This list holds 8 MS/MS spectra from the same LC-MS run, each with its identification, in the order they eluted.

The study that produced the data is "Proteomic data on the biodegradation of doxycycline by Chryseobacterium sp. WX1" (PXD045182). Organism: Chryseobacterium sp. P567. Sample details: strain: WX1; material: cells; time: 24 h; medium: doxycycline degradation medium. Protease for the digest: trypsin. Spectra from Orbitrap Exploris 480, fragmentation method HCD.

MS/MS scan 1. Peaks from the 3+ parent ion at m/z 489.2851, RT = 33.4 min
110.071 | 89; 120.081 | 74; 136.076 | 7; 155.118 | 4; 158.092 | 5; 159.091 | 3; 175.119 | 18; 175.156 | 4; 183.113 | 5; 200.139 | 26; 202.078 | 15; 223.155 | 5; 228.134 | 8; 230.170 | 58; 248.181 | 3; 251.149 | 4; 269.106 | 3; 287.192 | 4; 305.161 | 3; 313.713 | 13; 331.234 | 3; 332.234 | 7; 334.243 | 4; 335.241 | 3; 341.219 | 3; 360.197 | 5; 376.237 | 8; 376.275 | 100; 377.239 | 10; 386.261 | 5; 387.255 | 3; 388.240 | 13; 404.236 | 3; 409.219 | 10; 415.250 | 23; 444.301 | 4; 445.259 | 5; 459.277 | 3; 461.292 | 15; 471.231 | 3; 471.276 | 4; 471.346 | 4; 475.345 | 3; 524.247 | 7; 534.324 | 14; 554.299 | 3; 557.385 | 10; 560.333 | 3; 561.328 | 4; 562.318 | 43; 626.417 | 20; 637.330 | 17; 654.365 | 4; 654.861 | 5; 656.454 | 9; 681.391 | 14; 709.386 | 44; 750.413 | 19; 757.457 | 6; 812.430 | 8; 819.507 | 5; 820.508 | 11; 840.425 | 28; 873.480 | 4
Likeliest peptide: [TMT6plex]-GQFFMHLK[TMT6plex] (confidence 95%)
Cleavages seen: 6 of 7
Identified fragments:
110.071 | 89 imm H; 120.081 | 74 imm F; 136.076 | 7 n/a; 155.118 | 4 n/a; 158.092 | 5 n/a; 159.091 | 3 n/a; 175.119 | 18 n/a; 175.156 | 4 n/a; 183.113 | 5 n/a; 200.139 | 26 n/a; 202.078 | 15 n/a; 223.155 | 5 int. HL-CO; 228.134 | 8 n/a; 230.170 | 58 cleaved tag; 248.181 | 3 n/a; 251.149 | 4 int. HL; 269.106 | 3 int. MH; 287.192 | 4 b1; 305.161 | 3 n/a; 313.713 | 13 y3++; 331.234 | 3 n/a; 332.234 | 7 n/a; 334.243 | 4 n/a; 335.241 | 3 n/a; 341.219 | 3 n/a; 360.197 | 5 n/a; 376.237 | 8 n/a; 376.275 | 100 y1; 377.239 | 10 n/a; 386.261 | 5 n/a; 387.255 | 3 a2; 388.240 | 13 n/a; 404.236 | 3 n/a; 409.219 | 10 n/a; 415.250 | 23 b2; 444.301 | 4 n/a; 445.259 | 5 n/a; 459.277 | 3 n/a; 461.292 | 15 n/a; 471.231 | 3 n/a; 471.276 | 4 n/a; 471.346 | 4 y2-H2O; 475.345 | 3 n/a; 524.247 | 7 n/a; 534.324 | 14 a3; 554.299 | 3 n/a; 557.385 | 10 n/a; 560.333 | 3 n/a; 561.328 | 4 n/a; 562.318 | 43 b3; 626.417 | 20 y3; 637.330 | 17 n/a; 654.365 | 4 n/a; 654.861 | 5 n/a; 656.454 | 9 n/a; 681.391 | 14 a4; 709.386 | 44 b4; 750.413 | 19 n/a; 757.457 | 6 y4; 812.430 | 8 a5; 819.507 | 5 n/a; 820.508 | 11 n/a; 840.425 | 28 b5; 873.480 | 4 n/a

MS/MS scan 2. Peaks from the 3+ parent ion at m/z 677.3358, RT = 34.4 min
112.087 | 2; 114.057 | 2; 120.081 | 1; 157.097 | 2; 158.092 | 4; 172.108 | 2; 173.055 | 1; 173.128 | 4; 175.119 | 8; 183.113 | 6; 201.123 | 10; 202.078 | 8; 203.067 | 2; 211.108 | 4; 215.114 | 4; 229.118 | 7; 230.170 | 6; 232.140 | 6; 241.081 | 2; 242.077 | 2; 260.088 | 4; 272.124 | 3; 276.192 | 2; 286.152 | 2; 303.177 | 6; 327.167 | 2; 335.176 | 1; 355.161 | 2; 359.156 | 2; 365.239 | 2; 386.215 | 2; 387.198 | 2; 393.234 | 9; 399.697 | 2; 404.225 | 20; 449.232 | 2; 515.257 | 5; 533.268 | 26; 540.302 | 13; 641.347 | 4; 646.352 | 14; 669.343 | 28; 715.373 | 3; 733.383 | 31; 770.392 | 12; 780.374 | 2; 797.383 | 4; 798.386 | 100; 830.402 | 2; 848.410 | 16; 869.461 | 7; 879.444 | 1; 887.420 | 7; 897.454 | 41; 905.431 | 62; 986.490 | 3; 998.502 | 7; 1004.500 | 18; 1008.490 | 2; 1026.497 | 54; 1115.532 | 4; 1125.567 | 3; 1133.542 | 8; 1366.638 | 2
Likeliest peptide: [TMT6plex]-YFEEVEVGDSLETAGR (confidence 99%)
Cleavages seen: 15 of 15
Identified fragments:
112.087 | 2 imm R-NH3; 114.057 | 2 n/a; 120.081 | 1 imm F; 157.097 | 2 int. VG; 158.092 | 4 y1-NH3; 172.108 | 2 n/a; 173.055 | 1 int. GD; 173.128 | 4 int. SL-CO; 175.119 | 8 y1; 183.113 | 6 int. SL-H2O; 201.123 | 10 int. SL; 202.078 | 8 n/a; 203.067 | 2 int. DS; 211.108 | 4 int. EV-H2O; 215.114 | 4 y2-NH3; 229.118 | 7 int. EV; 230.170 | 6 cleaved tag; 232.140 | 6 y2; 241.081 | 2 n/a; 242.077 | 2 int. GDS-H2O; 260.088 | 4 int. GDS; 272.124 | 3 int. VGD; 276.192 | 2 n/a; 286.152 | 2 y3-NH3; 303.177 | 6 y3; 327.167 | 2 n/a; 335.176 | 1 n/a; 355.161 | 2 n/a; 359.156 | 2 int. VGDS; 365.239 | 2 a1; 386.215 | 2 y4-H2O; 387.198 | 2 y4-NH3; 393.234 | 9 b1; 399.697 | 2 n/a; 404.225 | 20 y4; 449.232 | 2 n/a; 515.257 | 5 y5-H2O; 533.268 | 26 y5; 540.302 | 13 b2; 641.347 | 4 a3; 646.352 | 14 y6; 669.343 | 28 b3; 715.373 | 3 y7-H2O; 733.383 | 31 y7; 770.392 | 12 a4; 780.374 | 2 b4-H2O; 797.383 | 4 n/a; 798.386 | 100 b4; 830.402 | 2 y8-H2O; 848.410 | 16 y8; 869.461 | 7 a5; 879.444 | 1 b5-H2O; 887.420 | 7 y9-H2O; 897.454 | 41 b5; 905.431 | 62 y9; 986.490 | 3 y10-H2O; 998.502 | 7 a6; 1004.500 | 18 y10; 1008.490 | 2 b6-H2O; 1026.497 | 54 b6; 1115.532 | 4 y11-H2O; 1125.567 | 3 b7; 1133.542 | 8 y11; 1366.638 | 2 b10-H2O

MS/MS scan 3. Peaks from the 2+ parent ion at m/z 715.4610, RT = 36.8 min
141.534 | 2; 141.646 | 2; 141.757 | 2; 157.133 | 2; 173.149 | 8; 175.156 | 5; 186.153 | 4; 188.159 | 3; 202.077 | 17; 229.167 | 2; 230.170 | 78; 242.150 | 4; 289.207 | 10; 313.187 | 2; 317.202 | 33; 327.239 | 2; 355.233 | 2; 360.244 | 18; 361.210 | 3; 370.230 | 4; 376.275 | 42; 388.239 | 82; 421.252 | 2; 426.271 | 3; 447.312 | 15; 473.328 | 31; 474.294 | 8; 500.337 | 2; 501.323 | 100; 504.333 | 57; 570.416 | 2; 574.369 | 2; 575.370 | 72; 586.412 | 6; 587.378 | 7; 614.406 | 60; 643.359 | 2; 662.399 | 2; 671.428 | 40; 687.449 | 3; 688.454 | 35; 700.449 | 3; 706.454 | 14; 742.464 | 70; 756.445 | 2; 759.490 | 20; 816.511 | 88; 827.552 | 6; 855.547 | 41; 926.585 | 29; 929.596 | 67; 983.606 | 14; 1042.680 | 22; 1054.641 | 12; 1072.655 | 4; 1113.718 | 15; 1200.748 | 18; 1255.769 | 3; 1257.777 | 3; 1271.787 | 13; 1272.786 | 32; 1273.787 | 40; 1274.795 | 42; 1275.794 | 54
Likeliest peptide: [TMT6plex]-SAILGAIAGAK[TMT6plex] (confidence 99%)
Cleavages seen: 10 of 10
Identified fragments:
141.534 | 2 n/a; 141.646 | 2 n/a; 141.757 | 2 n/a; 157.133 | 2 n/a; 173.149 | 8 n/a; 175.156 | 5 n/a; 186.153 | 4 n/a; 188.159 | 3 n/a; 202.077 | 17 n/a; 229.167 | 2 n/a; 230.170 | 78 cleaved tag; 242.150 | 4 int. LGA; 289.207 | 10 a1; 313.187 | 2 int. GAIA; 317.202 | 33 b1; 327.239 | 2 n/a; 355.233 | 2 int. AILG; 360.244 | 18 a2; 361.210 | 3 n/a; 370.230 | 4 b2-H2O; 376.275 | 42 y1; 388.239 | 82 b2; 421.252 | 2 n/a; 426.271 | 3 n/a; 447.312 | 15 y2; 473.328 | 31 a3; 474.294 | 8 n/a; 500.337 | 2 n/a; 501.323 | 100 b3; 504.333 | 57 y3; 570.416 | 2 n/a; 574.369 | 2 n/a; 575.370 | 72 y4; 586.412 | 6 a4; 587.378 | 7 n/a; 614.406 | 60 b4; 643.359 | 2 n/a; 662.399 | 2 n/a; 671.428 | 40 b5; 687.449 | 3 n/a; 688.454 | 35 y5; 700.449 | 3 n/a; 706.454 | 14 parent-H2O++; 742.464 | 70 b6; 756.445 | 2 n/a; 759.490 | 20 y6; 816.511 | 88 y7; 827.552 | 6 a7; 855.547 | 41 b7; 926.585 | 29 b8; 929.596 | 67 y8; 983.606 | 14 b9; 1042.680 | 22 y9; 1054.641 | 12 b10; 1072.655 | 4 n/a; 1113.718 | 15 y10; 1200.748 | 18 n/a; 1255.769 | 3 n/a; 1257.777 | 3 n/a; 1271.787 | 13 n/a; 1272.786 | 32 n/a; 1273.787 | 40 n/a; 1274.795 | 42 n/a; 1275.794 | 54 n/a

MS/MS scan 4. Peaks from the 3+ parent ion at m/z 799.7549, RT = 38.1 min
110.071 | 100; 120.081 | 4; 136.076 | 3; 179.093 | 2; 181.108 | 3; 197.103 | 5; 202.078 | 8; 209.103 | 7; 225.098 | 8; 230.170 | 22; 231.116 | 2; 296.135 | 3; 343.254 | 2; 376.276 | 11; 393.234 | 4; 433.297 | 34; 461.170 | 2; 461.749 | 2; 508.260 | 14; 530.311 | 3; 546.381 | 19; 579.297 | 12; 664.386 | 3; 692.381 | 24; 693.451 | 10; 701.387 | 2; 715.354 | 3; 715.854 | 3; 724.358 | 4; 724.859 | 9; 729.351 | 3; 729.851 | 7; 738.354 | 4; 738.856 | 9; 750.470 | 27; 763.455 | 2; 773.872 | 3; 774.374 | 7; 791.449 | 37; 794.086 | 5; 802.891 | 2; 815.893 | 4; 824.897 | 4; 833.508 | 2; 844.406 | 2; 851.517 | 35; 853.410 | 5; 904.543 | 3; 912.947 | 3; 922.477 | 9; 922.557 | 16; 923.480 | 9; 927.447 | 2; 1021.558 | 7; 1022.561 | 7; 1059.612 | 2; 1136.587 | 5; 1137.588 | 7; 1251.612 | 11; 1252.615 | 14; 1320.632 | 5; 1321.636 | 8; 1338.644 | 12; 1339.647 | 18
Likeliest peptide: [TMT6plex]-YDALVMVDDSHATGFIGK[TMT6plex] (confidence 99%)
Cleavages seen: 16 of 17
Identified fragments:
110.071 | 100 imm H; 120.081 | 4 imm F; 136.076 | 3 imm Y; 179.093 | 2 n/a; 181.108 | 3 int. HA-CO; 197.103 | 5 int. SH-CO; 202.078 | 8 n/a; 209.103 | 7 int. HA; 225.098 | 8 int. SH; 230.170 | 22 cleaved tag; 231.116 | 2 int. VM; 296.135 | 3 int. SHA; 343.254 | 2 n/a; 376.276 | 11 y1; 393.234 | 4 b1; 433.297 | 34 y2; 461.170 | 2 int. MVDD; 461.749 | 2 n/a; 508.260 | 14 b2; 530.311 | 3 y8++; 546.381 | 19 y3; 579.297 | 12 b3; 664.386 | 3 a4; 692.381 | 24 b4; 693.451 | 10 y4; 701.387 | 2 n/a; 715.354 | 3 n/a; 715.854 | 3 n/a; 724.358 | 4 n/a; 724.859 | 9 n/a; 729.351 | 3 b11-H2O++; 729.851 | 7 n/a; 738.354 | 4 b11++; 738.856 | 9 n/a; 750.470 | 27 y5; 763.455 | 2 a5; 773.872 | 3 b12++; 774.374 | 7 n/a; 791.449 | 37 b5; 794.086 | 5 parent-NH3+++; 802.891 | 2 n/a; 815.893 | 4 n/a; 824.897 | 4 n/a; 833.508 | 2 y6-H2O; 844.406 | 2 n/a; 851.517 | 35 y6; 853.410 | 5 n/a; 904.543 | 3 y7-H2O; 912.947 | 3 n/a; 922.477 | 9 n/a; 922.557 | 16 y7; 923.480 | 9 n/a; 927.447 | 2 n/a; 1021.558 | 7 b7; 1022.561 | 7 b7 iso1; 1059.612 | 2 y8; 1136.587 | 5 b8; 1137.588 | 7 n/a; 1251.612 | 11 b9; 1252.615 | 14 b9 iso1; 1320.632 | 5 b10-H2O; 1321.636 | 8 n/a; 1338.644 | 12 b10; 1339.647 | 18 b10 iso1

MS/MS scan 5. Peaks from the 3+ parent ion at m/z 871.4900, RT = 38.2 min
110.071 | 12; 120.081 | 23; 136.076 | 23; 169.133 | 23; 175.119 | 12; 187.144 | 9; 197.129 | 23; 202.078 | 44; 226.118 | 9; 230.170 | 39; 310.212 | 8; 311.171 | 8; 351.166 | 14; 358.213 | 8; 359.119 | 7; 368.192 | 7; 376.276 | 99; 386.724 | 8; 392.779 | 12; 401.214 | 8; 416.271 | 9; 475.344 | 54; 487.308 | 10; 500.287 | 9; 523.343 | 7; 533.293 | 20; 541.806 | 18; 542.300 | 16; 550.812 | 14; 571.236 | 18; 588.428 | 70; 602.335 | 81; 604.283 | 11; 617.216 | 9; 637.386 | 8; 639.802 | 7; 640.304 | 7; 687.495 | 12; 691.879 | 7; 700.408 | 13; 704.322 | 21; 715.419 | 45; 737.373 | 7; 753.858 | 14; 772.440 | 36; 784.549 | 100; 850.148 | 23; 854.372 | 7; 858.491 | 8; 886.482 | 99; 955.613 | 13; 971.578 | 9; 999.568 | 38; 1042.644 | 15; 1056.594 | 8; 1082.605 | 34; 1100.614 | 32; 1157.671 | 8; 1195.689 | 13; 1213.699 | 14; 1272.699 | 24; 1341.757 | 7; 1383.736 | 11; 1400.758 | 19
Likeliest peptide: [TMT6plex]-SVADIGNITIQNDSGNPVLVK[TMT6plex] (confidence 99%)
Cleavages seen: 18 of 20
Identified fragments:
110.071 | 12 n/a; 120.081 | 23 n/a; 136.076 | 23 n/a; 169.133 | 23 int. PV-CO; 175.119 | 12 n/a; 187.144 | 9 n/a; 197.129 | 23 int. PV; 202.078 | 44 n/a; 226.118 | 9 n/a; 230.170 | 39 cleaved tag; 310.212 | 8 int. PVL; 311.171 | 8 int. NPV; 351.166 | 14 n/a; 358.213 | 8 n/a; 359.119 | 7 n/a; 368.192 | 7 int. GNPV; 376.276 | 99 y1; 386.724 | 8 n/a; 392.779 | 12 y5++; 401.214 | 8 n/a; 416.271 | 9 b2; 475.344 | 54 y2; 487.308 | 10 b3; 500.287 | 9 n/a; 523.343 | 7 n/a; 533.293 | 20 n/a; 541.806 | 18 n/a; 542.300 | 16 n/a; 550.812 | 14 n/a; 571.236 | 18 n/a; 588.428 | 70 y3; 602.335 | 81 b4; 604.283 | 11 n/a; 617.216 | 9 n/a; 637.386 | 8 n/a; 639.802 | 7 n/a; 640.304 | 7 n/a; 687.495 | 12 y4; 691.879 | 7 y11-NH3++; 700.408 | 13 n/a; 704.322 | 21 n/a; 715.419 | 45 b5; 737.373 | 7 n/a; 753.858 | 14 n/a; 772.440 | 36 b6; 784.549 | 100 y5; 850.148 | 23 n/a; 854.372 | 7 n/a; 858.491 | 8 a7; 886.482 | 99 b7; 955.613 | 13 y7; 971.578 | 9 a8; 999.568 | 38 b8; 1042.644 | 15 y8; 1056.594 | 8 n/a; 1082.605 | 34 b9-H2O; 1100.614 | 32 b9; 1157.671 | 8 y9; 1195.689 | 13 b10-H2O; 1213.699 | 14 b10; 1272.699 | 24 n/a; 1341.757 | 7 b11; 1383.736 | 11 n/a; 1400.758 | 19 n/a

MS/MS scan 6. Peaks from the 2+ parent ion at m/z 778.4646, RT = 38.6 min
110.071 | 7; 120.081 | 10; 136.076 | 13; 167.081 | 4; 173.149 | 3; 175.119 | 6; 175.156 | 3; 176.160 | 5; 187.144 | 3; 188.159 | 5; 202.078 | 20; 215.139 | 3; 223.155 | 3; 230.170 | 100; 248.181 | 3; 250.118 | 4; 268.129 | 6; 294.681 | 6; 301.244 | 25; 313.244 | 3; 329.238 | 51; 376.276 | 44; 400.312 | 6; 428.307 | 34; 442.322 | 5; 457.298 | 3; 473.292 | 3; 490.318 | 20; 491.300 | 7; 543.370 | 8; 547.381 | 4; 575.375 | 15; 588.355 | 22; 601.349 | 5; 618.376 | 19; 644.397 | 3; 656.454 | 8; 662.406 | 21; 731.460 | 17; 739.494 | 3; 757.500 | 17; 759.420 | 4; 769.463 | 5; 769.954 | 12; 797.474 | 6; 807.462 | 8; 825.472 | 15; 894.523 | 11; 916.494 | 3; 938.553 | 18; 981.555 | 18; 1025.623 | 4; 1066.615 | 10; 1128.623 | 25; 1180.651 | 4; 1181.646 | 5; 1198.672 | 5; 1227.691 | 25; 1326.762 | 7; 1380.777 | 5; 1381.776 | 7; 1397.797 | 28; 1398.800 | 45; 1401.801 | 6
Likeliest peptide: [TMT6plex]-VVFSYLQNK[TMT6plex] (confidence 99%)
Cleavages seen: 8 of 8
Identified fragments:
110.071 | 7 n/a; 120.081 | 10 imm F; 136.076 | 13 imm Y; 167.081 | 4 n/a; 173.149 | 3 n/a; 175.119 | 6 n/a; 175.156 | 3 n/a; 176.160 | 5 n/a; 187.144 | 3 n/a; 188.159 | 5 n/a; 202.078 | 20 n/a; 215.139 | 3 n/a; 223.155 | 3 n/a; 230.170 | 100 cleaved tag; 248.181 | 3 n/a; 250.118 | 4 n/a; 268.129 | 6 n/a; 294.681 | 6 n/a; 301.244 | 25 a1; 313.244 | 3 n/a; 329.238 | 51 b1; 376.276 | 44 y1; 400.312 | 6 a2; 428.307 | 34 b2; 442.322 | 5 n/a; 457.298 | 3 n/a; 473.292 | 3 y2-NH3; 490.318 | 20 y2; 491.300 | 7 n/a; 543.370 | 8 n/a; 547.381 | 4 a3; 575.375 | 15 b3; 588.355 | 22 n/a; 601.349 | 5 y3-NH3; 618.376 | 19 y3; 644.397 | 3 b4-H2O; 656.454 | 8 n/a; 662.406 | 21 b4; 731.460 | 17 y4; 739.494 | 3 n/a; 757.500 | 17 n/a; 759.420 | 4 n/a; 769.463 | 5 parent-H2O++; 769.954 | 12 parent-NH3++; 797.474 | 6 a5; 807.462 | 8 b5-H2O; 825.472 | 15 b5; 894.523 | 11 y5; 916.494 | 3 n/a; 938.553 | 18 b6; 981.555 | 18 y6; 1025.623 | 4 n/a; 1066.615 | 10 b7; 1128.623 | 25 y7; 1180.651 | 4 b8; 1181.646 | 5 b8 iso1; 1198.672 | 5 n/a; 1227.691 | 25 y8; 1326.762 | 7 n/a; 1380.777 | 5 n/a; 1381.776 | 7 n/a; 1397.797 | 28 n/a; 1398.800 | 45 n/a; 1401.801 | 6 n/a

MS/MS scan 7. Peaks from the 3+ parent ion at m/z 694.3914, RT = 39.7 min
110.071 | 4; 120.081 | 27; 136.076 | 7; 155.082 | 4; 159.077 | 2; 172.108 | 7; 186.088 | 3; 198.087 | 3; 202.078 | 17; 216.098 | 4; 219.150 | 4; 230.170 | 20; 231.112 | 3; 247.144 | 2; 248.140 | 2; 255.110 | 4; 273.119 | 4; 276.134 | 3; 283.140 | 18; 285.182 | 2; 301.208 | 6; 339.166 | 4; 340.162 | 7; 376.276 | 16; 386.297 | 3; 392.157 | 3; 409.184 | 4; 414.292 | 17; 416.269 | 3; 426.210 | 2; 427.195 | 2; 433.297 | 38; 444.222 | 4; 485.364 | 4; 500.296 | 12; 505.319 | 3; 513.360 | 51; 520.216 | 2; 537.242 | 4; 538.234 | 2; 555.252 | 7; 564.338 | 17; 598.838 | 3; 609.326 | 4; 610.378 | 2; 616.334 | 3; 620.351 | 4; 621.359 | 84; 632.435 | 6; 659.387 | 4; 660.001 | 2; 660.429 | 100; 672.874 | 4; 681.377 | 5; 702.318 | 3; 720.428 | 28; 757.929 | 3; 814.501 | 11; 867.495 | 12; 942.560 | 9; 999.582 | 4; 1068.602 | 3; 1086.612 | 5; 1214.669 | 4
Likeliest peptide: [TMT6plex]-ALVFPGQGSQFVGMGK[TMT6plex] (confidence 99%)
Cleavages seen: 14 of 15
Identified fragments:
110.071 | 4 n/a; 120.081 | 27 imm F; 136.076 | 7 n/a; 155.082 | 4 int. PG; 159.077 | 2 n/a; 172.108 | 7 n/a; 186.088 | 3 int. GQ; 198.087 | 3 int. SQ-H2O; 202.078 | 17 n/a; 216.098 | 4 int. SQ; 219.150 | 4 int. VF-CO; 230.170 | 20 cleaved tag; 231.112 | 3 n/a; 247.144 | 2 int. VF; 248.140 | 2 int. QF-CO; 255.110 | 4 int. QGS-H2O; 273.119 | 4 int. QGS; 276.134 | 3 int. QF; 283.140 | 18 int. PGQ; 285.182 | 2 n/a; 301.208 | 6 b1; 339.166 | 4 n/a; 340.162 | 7 int. PGQG; 376.276 | 16 y1; 386.297 | 3 a2; 392.157 | 3 n/a; 409.184 | 4 n/a; 414.292 | 17 b2; 416.269 | 3 y2-NH3; 426.210 | 2 n/a; 427.195 | 2 int. PGQGS; 433.297 | 38 y2; 444.222 | 4 n/a; 485.364 | 4 a3; 500.296 | 12 n/a; 505.319 | 3 n/a; 513.360 | 51 b3; 520.216 | 2 n/a; 537.242 | 4 n/a; 538.234 | 2 n/a; 555.252 | 7 int. PGQGSQ; 564.338 | 17 y3; 598.838 | 3 n/a; 609.326 | 4 n/a; 610.378 | 2 n/a; 616.334 | 3 n/a; 620.351 | 4 n/a; 621.359 | 84 y4; 632.435 | 6 a4; 659.387 | 4 n/a; 660.001 | 2 n/a; 660.429 | 100 b4; 672.874 | 4 n/a; 681.377 | 5 n/a; 702.318 | 3 n/a; 720.428 | 28 y5; 757.929 | 3 n/a; 814.501 | 11 b6; 867.495 | 12 y6; 942.560 | 9 b7; 999.582 | 4 b8; 1068.602 | 3 b9-H2O; 1086.612 | 5 b9; 1214.669 | 4 b10

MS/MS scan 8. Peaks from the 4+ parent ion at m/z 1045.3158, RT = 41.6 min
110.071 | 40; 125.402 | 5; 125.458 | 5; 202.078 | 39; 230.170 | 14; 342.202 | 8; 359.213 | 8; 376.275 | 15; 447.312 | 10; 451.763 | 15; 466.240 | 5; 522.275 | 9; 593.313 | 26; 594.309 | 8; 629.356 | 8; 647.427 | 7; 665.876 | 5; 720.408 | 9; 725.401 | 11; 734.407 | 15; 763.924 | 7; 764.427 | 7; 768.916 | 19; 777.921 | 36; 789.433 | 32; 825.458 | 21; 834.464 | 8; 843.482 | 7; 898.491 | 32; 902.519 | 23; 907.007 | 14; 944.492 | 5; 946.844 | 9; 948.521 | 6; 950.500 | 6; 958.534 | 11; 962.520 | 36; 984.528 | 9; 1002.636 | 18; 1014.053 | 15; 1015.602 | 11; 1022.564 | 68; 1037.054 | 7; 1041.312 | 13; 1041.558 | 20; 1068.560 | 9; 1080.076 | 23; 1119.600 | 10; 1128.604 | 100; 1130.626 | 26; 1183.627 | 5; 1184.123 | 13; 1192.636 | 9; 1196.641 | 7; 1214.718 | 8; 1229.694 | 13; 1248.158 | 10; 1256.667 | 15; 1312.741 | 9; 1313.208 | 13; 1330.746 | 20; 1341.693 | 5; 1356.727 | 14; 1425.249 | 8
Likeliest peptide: [TMT6plex]-EYAPVILDVTHSLQQPNQSSGVTGGRPDLIETVAK[TMT6plex] (confidence 99%)
Cleavages seen: 21 of 34
Identified fragments:
110.071 | 40 imm H; 125.402 | 5 n/a; 125.458 | 5 n/a; 202.078 | 39 n/a; 230.170 | 14 cleaved tag; 342.202 | 8 int. ILD; 359.213 | 8 b1; 376.275 | 15 y1; 447.312 | 10 y2; 451.763 | 15 n/a; 466.240 | 5 int. HSLQ; 522.275 | 9 b2; 593.313 | 26 b3; 594.309 | 8 n/a; 629.356 | 8 n/a; 647.427 | 7 y4; 665.876 | 5 n/a; 720.408 | 9 n/a; 725.401 | 11 b11-H2O++; 734.407 | 15 b11++; 763.924 | 7 n/a; 764.427 | 7 n/a; 768.916 | 19 b12-H2O++; 777.921 | 36 b12++; 789.433 | 32 b5; 825.458 | 21 b13-H2O++; 834.464 | 8 b13++; 843.482 | 7 n/a; 898.491 | 32 b14++; 902.519 | 23 b6; 907.007 | 14 n/a; 944.492 | 5 n/a; 946.844 | 9 n/a; 948.521 | 6 n/a; 950.500 | 6 n/a; 958.534 | 11 y17++; 962.520 | 36 b15++; 984.528 | 9 n/a; 1002.636 | 18 y7; 1014.053 | 15 y18-NH3++; 1015.602 | 11 b7; 1022.564 | 68 y18++; 1037.054 | 7 n/a; 1041.312 | 13 n/a; 1041.558 | 20 n/a; 1068.560 | 9 n/a; 1080.076 | 23 n/a; 1119.600 | 10 y20-NH3++; 1128.604 | 100 n/a; 1130.626 | 26 b8; 1183.627 | 5 y21-NH3++; 1184.123 | 13 y21-NH3++ iso1; 1192.636 | 9 n/a; 1196.641 | 7 n/a; 1214.718 | 8 y9; 1229.694 | 13 b9; 1248.158 | 10 n/a; 1256.667 | 15 n/a; 1312.741 | 9 b10-H2O; 1313.208 | 13 n/a; 1330.746 | 20 b10; 1341.693 | 5 n/a; 1356.727 | 14 n/a; 1425.249 | 8 n/a